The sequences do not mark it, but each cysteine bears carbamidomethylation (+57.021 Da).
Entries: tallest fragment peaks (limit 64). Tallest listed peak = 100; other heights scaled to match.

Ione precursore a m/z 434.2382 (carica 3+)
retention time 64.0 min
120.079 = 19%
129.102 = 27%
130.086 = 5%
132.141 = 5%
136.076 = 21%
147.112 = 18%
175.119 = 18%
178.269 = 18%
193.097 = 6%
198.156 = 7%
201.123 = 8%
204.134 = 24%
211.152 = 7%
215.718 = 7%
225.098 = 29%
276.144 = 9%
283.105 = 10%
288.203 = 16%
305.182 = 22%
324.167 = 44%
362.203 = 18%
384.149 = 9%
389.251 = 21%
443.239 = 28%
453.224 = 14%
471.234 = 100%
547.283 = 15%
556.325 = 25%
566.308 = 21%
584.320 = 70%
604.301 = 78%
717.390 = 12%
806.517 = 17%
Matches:
1. HSVFIIGNAGTGK (0.99)
Modified residues: none | Calculated monoisotopic mass: 1299.6935 Da | Mass error: -0.6 ppm | Explained intensity: 76% | Backbone bonds with an ion: 10 of 12
Assignments:
471.234 → b4
604.301 → y7
584.320 → b5
324.167 → b3
225.098 → b2
443.239 → a4
129.102 → y1-H2O
556.325 → a5
204.134 → y2
305.182 → y3
566.308 → b5-H2O
120.079 → imm F
362.203 → y4
147.112 → y1
547.283 → y6
453.224 → b4-H2O
717.390 → y8
130.086 → y1-NH3

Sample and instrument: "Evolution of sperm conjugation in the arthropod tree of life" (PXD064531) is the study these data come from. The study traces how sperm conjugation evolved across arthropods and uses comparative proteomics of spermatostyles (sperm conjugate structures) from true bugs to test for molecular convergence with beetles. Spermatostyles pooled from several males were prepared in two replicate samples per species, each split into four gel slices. Recorded for this sample: organism: Lepyronia quadrangularis; material: spermatostyles (pooled from several males); extract: SDS-PAGE gel slice, in-gel tryptic digest; fraction: gel slice 1. The protein sample was treated with trypsin for digestion. Mass spectrometer used: Orbitrap Fusion Lumos.